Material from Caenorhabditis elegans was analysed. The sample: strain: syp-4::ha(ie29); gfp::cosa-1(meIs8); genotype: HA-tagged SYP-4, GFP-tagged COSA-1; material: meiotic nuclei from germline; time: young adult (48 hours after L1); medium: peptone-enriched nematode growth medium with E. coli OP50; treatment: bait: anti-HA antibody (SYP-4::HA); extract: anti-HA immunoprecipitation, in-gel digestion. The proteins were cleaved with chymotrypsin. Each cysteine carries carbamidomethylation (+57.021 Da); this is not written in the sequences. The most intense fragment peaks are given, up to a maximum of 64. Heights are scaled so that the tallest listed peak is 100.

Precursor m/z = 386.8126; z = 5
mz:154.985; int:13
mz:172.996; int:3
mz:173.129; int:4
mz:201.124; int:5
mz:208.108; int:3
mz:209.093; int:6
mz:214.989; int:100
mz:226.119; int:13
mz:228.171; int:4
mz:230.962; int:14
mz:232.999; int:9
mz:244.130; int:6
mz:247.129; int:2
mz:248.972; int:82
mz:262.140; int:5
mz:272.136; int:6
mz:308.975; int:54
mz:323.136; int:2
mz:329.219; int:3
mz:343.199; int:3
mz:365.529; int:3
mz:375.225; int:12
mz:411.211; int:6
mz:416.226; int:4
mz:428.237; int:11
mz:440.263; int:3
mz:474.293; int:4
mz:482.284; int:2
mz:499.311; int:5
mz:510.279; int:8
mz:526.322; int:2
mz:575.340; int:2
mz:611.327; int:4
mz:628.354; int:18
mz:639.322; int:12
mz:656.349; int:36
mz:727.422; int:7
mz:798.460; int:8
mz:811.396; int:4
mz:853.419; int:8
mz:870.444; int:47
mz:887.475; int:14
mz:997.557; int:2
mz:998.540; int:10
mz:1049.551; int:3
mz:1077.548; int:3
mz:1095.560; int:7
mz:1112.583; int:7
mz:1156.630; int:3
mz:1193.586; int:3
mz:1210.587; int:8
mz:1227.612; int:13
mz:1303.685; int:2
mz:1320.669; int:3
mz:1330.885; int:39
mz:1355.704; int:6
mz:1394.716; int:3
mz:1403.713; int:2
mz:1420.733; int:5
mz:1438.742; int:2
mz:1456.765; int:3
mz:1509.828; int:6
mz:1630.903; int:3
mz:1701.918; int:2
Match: RDRVEVDKNDKTVKDL (confident, 99%)
Mods: none
Formula: C80H140N26O29
Mass error: -0.7 ppm
Share of listed intensity explained: 36%
Protein: Heat shock protein 90 (hsp-90, Q18688)
Location: 617-632
Taxon: Caenorhabditis elegans
Precursor neutral mass: 1929.027 Da
Ion assignments: y2 at 247.129, b2 at 272.136, internal KTV at 329.219, internal VDK at 343.199, y3 at 375.225, b3-NH3 at 411.211, b3 at 428.237, y4 at 474.293, b4-NH3 at 510.279, y5 at 575.340, a5 at 628.354, b5-NH3 at 639.322, b5 at 656.349, b7-NH3 at 853.419, b7 at 870.444, y15++ at 887.475, b8 at 998.540, b9-NH3 at 1095.560, b9 at 1112.583, b10-NH3 at 1210.587, b10 at 1227.612, b11 at 1355.704, b12-H2O at 1438.742, b12 at 1456.765